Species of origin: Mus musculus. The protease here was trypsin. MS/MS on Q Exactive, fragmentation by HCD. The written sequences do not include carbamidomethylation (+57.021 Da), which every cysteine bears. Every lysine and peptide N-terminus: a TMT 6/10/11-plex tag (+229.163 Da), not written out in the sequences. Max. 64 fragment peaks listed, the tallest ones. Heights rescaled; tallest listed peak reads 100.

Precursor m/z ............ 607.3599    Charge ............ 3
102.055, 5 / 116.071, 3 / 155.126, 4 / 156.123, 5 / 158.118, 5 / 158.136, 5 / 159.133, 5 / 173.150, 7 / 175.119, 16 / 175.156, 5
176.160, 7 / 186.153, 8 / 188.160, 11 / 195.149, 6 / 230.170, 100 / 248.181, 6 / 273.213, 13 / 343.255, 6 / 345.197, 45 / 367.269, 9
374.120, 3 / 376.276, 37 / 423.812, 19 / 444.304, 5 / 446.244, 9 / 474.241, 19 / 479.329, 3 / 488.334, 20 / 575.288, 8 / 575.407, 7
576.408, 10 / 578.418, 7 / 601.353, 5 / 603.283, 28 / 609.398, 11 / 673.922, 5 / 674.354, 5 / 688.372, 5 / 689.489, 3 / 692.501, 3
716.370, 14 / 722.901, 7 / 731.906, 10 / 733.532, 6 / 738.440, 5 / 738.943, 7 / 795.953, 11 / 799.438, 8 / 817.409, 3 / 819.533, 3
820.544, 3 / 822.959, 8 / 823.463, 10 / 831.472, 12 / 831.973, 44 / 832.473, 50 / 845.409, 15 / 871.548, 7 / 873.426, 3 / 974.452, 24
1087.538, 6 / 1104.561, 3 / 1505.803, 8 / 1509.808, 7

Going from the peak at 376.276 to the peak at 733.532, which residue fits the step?
The residue mass of lysine (K) with a TMT 6/10/11-plex tag is 357.258, which matches the gap of 357.256.

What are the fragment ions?
y1+ +K (376.276) | y2+ +K (733.532) | y2++ (367.269) | y3++ +I (423.812) | y4++ +E (488.334) | y6++ +LE (609.398) | y7++ +E (673.922) | y8++ +E (738.440) | b1+ +D (345.197) | b2+ +E (474.241) | b3+ +E (603.283) | b4+ +L (716.370) | b5+ +E (845.409) | b6+ +E (974.452) | b7+ +I (1087.538) | b8++ +K (722.901) | y4-H2O++ (479.329) | a2+ (446.244) | a3+ (575.288) | a4+ (688.372) | a5+ (817.409) | prec-H2O+++ (601.353) | imm E (102.055) | whole tag (230.170) | y8++ M+1 (738.943)

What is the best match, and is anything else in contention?
DEELEEIKK
Conf.: 0.99

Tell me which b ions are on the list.
b1, b2, b3, b4, b5, b6, b7 and b8.

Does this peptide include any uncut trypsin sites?
missed=1; after K8.

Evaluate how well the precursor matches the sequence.
Compared with the calculated m/z (607.3589), the error amounts to +1.7 ppm.

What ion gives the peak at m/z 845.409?
m/z: 845.409 | Ion: b5+ | Description: the first 5 residues (DEELE), charge 1+